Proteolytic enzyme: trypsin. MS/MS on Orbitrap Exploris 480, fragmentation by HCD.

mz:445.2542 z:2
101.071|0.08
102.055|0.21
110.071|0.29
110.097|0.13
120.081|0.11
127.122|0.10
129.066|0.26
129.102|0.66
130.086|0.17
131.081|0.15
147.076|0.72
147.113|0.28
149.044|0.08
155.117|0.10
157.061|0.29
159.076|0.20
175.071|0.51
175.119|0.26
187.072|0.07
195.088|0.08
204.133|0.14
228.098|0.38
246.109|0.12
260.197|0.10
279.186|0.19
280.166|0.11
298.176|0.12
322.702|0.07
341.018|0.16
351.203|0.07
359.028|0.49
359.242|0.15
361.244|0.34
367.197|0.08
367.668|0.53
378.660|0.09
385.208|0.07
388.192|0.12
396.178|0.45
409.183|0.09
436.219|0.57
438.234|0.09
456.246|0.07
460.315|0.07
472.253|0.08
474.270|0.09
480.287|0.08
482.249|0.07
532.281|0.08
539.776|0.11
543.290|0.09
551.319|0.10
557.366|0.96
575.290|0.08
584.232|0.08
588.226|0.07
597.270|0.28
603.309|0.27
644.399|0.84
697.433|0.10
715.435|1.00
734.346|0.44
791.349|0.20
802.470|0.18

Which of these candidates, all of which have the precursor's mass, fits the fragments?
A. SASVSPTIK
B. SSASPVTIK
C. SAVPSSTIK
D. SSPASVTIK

The peptide is SSASPVTIK (B). The counts of b and y ions that match are 8 for A, 12 for B, 5 for C and 7 for D.

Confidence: confident, 99%
Peak assignments: 147.113 y1+ | 260.197 y2+ | 361.244 y3+ | 460.315 y4+ | 557.366 y5+ | 279.186 y5++ | 644.399 y6+ | 322.702 y6++ | 715.435 y7+ | 802.470 y8+ | 175.071 b2+ | 246.109 b3+ | 129.102 y1-H2O+ | 130.086 y1-NH3+ | 157.061 b2-H2O+ | 228.098 b3-H2O+ | 147.076 a2+ | 131.081 int. SA-CO | 159.076 int. SA | 280.166 int. PVT-H2O | 298.176 int. PVT | 385.208 int. SPVT
Likely co-fragmented peptide: VGHDMFGK/2 at m/z 445.71, with 204.133 y2+ | 351.203 y3+ | 409.183 b4+ | 597.270 y5+ | 791.349 y7+